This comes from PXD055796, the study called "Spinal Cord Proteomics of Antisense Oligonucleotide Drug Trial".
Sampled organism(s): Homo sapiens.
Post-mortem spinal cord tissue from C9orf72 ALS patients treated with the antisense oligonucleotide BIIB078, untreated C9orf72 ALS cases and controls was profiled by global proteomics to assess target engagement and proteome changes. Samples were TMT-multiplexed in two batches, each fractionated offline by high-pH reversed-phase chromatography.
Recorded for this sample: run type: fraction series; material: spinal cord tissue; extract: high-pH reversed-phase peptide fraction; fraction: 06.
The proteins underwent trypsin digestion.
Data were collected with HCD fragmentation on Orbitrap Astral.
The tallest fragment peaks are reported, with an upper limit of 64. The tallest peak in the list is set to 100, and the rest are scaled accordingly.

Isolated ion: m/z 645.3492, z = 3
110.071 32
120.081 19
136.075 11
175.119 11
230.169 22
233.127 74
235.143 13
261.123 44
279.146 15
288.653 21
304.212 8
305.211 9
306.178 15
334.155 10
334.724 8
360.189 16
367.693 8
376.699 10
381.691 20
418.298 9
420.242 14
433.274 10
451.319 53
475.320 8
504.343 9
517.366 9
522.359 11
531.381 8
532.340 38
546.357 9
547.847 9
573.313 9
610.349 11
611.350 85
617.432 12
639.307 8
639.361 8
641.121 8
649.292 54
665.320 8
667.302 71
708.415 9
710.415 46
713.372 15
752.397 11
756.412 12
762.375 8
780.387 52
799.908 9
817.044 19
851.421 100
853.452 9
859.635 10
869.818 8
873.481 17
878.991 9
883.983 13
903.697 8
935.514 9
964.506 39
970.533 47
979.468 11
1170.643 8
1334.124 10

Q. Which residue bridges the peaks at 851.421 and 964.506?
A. Observed 113.085, residue mass 113.084, matched to leucine or isoleucine (L/I).

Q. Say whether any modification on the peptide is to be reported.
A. Affirmative: a TMTpro tag on the N-terminus, carbamidomethylation on C2, carbamidomethylation on C10 and a TMTpro tag on K11.

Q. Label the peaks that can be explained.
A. {"451.319": "y1", "611.350": "y2", "306.178": "y2(2+)", "710.415": "y3", "873.481": "y4", "970.533": "y5", "420.242": "b1", "667.302": "b3", "780.387": "b4", "851.421": "b5", "964.506": "b6", "649.292": "b3-H2O", "762.375": "b4-H2O", "639.307": "a3", "233.127": "internal PY-CO", "261.123": "internal PY", "360.189": "internal PYV", "136.075": "imm Y", "305.211": "intact tag"}

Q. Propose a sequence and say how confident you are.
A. [+304.2071]-DC[+57.0215]SIALPYVC[+57.0215]K[+304.2071], 99%

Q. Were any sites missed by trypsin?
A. It has none.